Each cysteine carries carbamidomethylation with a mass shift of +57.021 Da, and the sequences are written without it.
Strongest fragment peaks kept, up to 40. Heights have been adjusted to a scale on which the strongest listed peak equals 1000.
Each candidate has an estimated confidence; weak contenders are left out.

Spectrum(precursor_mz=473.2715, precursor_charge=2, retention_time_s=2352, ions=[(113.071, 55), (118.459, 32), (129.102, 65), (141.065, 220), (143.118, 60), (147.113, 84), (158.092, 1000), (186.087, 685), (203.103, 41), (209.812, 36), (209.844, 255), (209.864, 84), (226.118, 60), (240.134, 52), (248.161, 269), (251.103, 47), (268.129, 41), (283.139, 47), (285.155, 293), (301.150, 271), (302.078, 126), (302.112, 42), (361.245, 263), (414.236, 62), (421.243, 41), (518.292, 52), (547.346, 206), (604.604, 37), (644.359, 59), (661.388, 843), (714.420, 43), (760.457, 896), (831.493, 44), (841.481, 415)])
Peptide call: NAVNSVITK
Certainty: firm, 99%
Modifications: none; Elemental formula: C40H72N12O14; Error: -0.7 ppm; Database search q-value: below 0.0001; Taxon: Liquorilactobacillus nagelii
Assigned peaks: 158.092 a2; 760.457 y7; 661.388 y6; 186.087 b2; 285.155 b3; 301.150 internal-VNS; 248.161 y2; 361.245 y3; 547.346 y5; 147.113 y1; 129.102 y1-H2O; 414.236 internal-NSVI; 644.359 y6-NH3; 283.139 internal-VNS-H2O; 831.493 y8; 268.129 b3-NH3

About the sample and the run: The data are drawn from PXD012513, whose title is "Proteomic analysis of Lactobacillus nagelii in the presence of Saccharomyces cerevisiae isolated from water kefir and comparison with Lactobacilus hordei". The peptides result from digestion with trypsin. The peptide ions were fragmented by HCD; the mass spectrometer was Q Exactive HF.